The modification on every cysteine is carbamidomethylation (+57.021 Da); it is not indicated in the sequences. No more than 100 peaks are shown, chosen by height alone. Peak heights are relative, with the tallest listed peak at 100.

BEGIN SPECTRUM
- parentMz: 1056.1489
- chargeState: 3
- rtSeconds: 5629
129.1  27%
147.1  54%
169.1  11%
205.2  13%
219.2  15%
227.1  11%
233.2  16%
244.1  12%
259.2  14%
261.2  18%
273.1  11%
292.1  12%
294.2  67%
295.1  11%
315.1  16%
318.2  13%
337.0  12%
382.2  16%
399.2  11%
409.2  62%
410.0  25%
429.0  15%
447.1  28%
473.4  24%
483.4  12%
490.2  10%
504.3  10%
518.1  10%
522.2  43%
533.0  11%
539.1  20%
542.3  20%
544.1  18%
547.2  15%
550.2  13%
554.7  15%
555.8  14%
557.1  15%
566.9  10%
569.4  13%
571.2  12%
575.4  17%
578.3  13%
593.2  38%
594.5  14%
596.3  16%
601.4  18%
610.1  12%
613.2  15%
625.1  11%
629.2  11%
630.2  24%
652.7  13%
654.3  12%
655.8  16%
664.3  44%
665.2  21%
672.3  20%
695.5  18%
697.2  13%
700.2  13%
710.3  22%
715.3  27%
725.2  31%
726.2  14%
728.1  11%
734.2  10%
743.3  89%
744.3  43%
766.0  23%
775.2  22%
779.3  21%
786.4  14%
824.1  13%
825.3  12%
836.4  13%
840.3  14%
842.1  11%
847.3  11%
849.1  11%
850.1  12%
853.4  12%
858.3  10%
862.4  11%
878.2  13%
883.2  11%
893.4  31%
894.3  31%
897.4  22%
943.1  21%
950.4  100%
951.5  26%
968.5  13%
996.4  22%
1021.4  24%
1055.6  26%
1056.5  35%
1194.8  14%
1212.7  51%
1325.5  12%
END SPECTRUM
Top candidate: LFGEAGPAPGVGGGGGGGGGGGSSSSSSAGGGDAALDFK, confident, 99%
PTMs: none
Molecular formula: C131H200N40O52
Precursor mass error: +0.4 ppm
Explained intensity: 50%
Observed mass: 3165.425 Da
Order not fixed by the main ion series: L1-F2, E4-A5, G6-P7, G20-S27
Annotated peaks: 147.1 = y1, 294.2 = y2, 409.2 = y3, 205.2 = y3++, 522.2 = y4, 593.2 = y5, 664.3 = y6, 779.3 = y7, 836.4 = y8, 893.4 = y9, 950.4 = y10, 1021.4 = y11, 554.7 = y12++, 858.3 = y20++, 1212.7 = y31++, 1325.5 = y34++, 261.2 = b2, 318.2 = b3, 672.3 = b7, 743.3 = b8, 840.3 = b9, 897.4 = b10, 996.4 = b11, 129.1 = y1-H2O, 654.3 = b7-H2O, 725.2 = b8-H2O, 547.2 = a6, 715.3 = a8, 968.5 = a11, 665.2 = y6 13C, 726.2 = b8-H2O 13C, 744.3 = b8 13C, 951.5 = y10 13C

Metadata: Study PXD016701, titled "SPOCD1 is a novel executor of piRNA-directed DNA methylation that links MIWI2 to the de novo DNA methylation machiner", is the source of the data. The sample derives from Mus musculus. Recorded for this sample: material: foetal testis; time: embryonic day 16.5; genotype: wild type; treatment: benzonase; extract: anti-HA immunoprecipitation. Protein cleavage by trypsin. Note that the data were acquired on Orbitrap Fusion Lumos with HCD fragmentation. Low-resolution MS/MS; allow 0.5 m/z on fragment masses.